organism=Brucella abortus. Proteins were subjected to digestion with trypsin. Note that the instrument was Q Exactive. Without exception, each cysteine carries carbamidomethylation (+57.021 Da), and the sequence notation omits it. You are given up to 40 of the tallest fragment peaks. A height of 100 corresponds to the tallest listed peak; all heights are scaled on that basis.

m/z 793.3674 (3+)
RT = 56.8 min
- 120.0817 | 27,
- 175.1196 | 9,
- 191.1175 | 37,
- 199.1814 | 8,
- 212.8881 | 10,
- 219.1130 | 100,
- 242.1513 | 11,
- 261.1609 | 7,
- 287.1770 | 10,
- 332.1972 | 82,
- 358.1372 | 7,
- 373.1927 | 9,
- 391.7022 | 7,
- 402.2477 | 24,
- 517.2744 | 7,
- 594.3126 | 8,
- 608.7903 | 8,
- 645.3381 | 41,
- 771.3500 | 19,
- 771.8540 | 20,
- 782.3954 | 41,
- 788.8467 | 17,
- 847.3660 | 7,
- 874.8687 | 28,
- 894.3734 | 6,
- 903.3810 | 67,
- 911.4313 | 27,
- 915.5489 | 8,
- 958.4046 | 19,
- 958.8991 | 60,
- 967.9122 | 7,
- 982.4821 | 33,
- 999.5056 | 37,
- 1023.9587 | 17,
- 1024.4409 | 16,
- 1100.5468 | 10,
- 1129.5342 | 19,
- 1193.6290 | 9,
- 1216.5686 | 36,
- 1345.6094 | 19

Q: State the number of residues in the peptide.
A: The peptide has 22 residues.

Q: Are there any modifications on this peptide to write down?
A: The answer is no.

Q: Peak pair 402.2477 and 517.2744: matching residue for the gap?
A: It works out to 115.0267, which fits aspartate (D) (residue mass 115.0269).

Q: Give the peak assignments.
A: 120.08 = Imm-F; 175.12 = y1; 191.12 = a2; 219.11 = b2; 242.15 = LQ internal; 261.16 = FL internal; 332.20 = b3; 358.14 = QGGD internal; 391.70 = y7++; 402.25 = y3; 517.27 = y4; 608.79 = y11++; 645.34 = y6; 782.40 = y7; 788.85 = y14++; 874.87 = y16++; 894.37 = y17-H2O++; 903.38 = y17++; 911.43 = y8; 958.40 = y18-H2O++; 958.90 = y18-NH3++; 982.48 = y9; 1023.96 = y19++; 1129.53 = y10; 1216.57 = y11; 1345.61 = y12

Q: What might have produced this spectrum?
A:
* AFLLQGGDCAESFAEHGADNIR, probability 0.99

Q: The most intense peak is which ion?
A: Identity of m/z 219.1130: b2 - the first 2 residues (AF), charge 1+.

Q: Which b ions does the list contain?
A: b2 and b3.

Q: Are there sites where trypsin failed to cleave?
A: No site was missed.

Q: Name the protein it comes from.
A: Phospho-2-dehydro-3-deoxyheptonate aldolase (dhs, Q57DB6), residues 61 to 82.